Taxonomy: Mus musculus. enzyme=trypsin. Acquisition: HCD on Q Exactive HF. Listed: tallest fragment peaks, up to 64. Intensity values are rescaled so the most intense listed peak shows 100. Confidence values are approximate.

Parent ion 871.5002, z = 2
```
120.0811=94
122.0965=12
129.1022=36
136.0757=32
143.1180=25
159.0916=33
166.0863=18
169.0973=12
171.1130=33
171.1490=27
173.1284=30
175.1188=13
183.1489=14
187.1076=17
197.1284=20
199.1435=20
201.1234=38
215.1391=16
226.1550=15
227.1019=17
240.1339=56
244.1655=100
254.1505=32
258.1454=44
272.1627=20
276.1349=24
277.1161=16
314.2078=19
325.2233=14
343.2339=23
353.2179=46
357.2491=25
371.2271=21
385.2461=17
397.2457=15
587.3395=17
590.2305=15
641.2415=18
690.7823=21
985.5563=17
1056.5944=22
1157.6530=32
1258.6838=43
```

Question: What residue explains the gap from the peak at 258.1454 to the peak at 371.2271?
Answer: The gap comes to 113.0817. The residue that fits is leucine or isoleucine (L/I), residue mass 113.0841.

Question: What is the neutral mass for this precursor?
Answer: 1740.986 Da; that is (m/z − 1.00728) times 2.

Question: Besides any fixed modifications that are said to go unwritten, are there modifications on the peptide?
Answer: None.

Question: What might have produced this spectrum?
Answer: VASLLTTAEAVVTEIPK 0.99

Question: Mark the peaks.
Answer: {"129.1022": "y1-H2O+", "143.1180": "a2+", "171.1130": "b2+", "171.1490": "int(VV-CO)", "173.1284": "int(SL-CO)", "197.1284": "int(LT-H2O)", "199.1435": "int(VV)", "201.1234": "int(SL)", "215.1391": "int(LT)", "226.1550": "y2-H2O+", "240.1339": "b3-H2O+", "244.1655": "y2+", "254.1505": "int(ASL-H2O)", "258.1454": "b3+", "272.1627": "int(ASL)", "314.2078": "int(SLL)", "343.2339": "a4+", "353.2179": "b4-H2O+", "357.2491": "y3+", "371.2271": "b4+", "385.2461": "int(ASLL)", "587.3395": "y5+", "985.5563": "y9+", "1056.5944": "b11+", "1157.6530": "y11+", "1258.6838": "y12+"}